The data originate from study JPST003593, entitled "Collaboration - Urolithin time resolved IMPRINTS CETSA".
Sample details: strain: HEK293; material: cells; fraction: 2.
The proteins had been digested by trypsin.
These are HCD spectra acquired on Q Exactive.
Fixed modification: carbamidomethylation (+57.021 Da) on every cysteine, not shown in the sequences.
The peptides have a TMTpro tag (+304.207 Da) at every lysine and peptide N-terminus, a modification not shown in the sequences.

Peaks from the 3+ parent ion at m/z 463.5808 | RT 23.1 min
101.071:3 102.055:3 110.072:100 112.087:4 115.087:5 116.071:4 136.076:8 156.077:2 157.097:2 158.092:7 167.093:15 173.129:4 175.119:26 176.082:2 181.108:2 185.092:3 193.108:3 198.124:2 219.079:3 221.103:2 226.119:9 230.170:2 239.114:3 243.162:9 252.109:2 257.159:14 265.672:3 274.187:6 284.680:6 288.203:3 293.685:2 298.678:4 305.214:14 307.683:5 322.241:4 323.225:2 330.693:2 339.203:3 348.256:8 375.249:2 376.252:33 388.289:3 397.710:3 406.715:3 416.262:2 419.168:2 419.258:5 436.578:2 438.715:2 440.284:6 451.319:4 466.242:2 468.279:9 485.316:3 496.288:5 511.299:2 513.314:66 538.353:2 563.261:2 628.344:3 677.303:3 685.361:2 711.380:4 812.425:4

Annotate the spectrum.
mz,ion
101.071,immonium Q
110.072,immonium H
112.087,immonium R-17
158.092,y1-17
175.119,y1
198.124,int(PQ-28)
221.103,int(HT-18)
226.119,int(PQ)
239.114,int(HT)
257.159,b2^2
288.203,y2
298.678,b3-18^2
305.214,whole tag
307.683,b3^2
339.203,int(PQL)
348.256,a1
376.252,b1
416.262,y3
438.715,b5^2
485.316,a2
496.288,y4-17
513.314,b2
628.344,y5
711.380,y6-64
812.425,y7-64

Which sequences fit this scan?
AHTM[+15.9949]DPQLR (confidence 99%)

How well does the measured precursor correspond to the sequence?
The expected m/z is 463.5807, making the error +0.2 ppm.

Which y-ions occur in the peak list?
y1, y2, y3 and y5.

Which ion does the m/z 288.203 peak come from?
That peak, m/z 288.203, is y2: the last 2 residues (LR), charge 1+.